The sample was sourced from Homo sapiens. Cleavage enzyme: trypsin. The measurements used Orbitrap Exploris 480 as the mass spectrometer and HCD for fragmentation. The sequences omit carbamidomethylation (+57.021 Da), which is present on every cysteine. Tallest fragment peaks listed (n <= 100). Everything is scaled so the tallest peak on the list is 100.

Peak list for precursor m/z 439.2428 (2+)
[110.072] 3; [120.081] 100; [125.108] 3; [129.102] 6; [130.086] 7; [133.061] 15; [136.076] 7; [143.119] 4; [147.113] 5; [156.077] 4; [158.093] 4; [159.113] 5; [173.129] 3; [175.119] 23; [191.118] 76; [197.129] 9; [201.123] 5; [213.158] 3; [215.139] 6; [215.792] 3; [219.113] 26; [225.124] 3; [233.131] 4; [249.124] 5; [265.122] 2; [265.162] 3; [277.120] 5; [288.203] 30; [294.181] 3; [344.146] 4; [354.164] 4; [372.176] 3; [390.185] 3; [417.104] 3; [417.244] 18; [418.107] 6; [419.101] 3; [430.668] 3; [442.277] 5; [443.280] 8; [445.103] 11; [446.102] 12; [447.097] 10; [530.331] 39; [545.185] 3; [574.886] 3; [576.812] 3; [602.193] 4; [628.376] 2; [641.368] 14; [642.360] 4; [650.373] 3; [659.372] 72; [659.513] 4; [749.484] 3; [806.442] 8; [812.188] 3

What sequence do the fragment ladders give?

For precursor m/z 439.2428 and charge 2+: neutral mass 876.471 Da.

y series, C-terminal end first, starting from the mass of water plus a proton (19.018):
y1 175.119: +156.101 = R
y2 288.203: +113.084 = L/I
y3 417.244: +129.041 = E
y4 530.331: +113.087 = L/I
y5 659.372: +129.041 = E
y6 806.442: +147.070 = F
Whole peptide (MH+) minus the last y ion: 71.04 = A

Calculated mass 876.471 Da; matched peptide AFEIELR. The ladders do not distinguish L from I.

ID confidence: probable, 90%
Other candidates: AFELELR, unlikely, 5%
Marked peaks, taking the likeliest candidate:
120.081 → immonium F
158.093 → y1-NH3
175.119 → y1
191.118 → a2
219.113 → b2
249.124 → int(FE-CO)
277.120 → int(FE)
288.203 → y2
354.164 → int(EIE-H2O)
372.176 → int(EIE)
417.244 → y3
530.331 → y4
641.368 → y5-H2O
659.372 → y5
806.442 → y6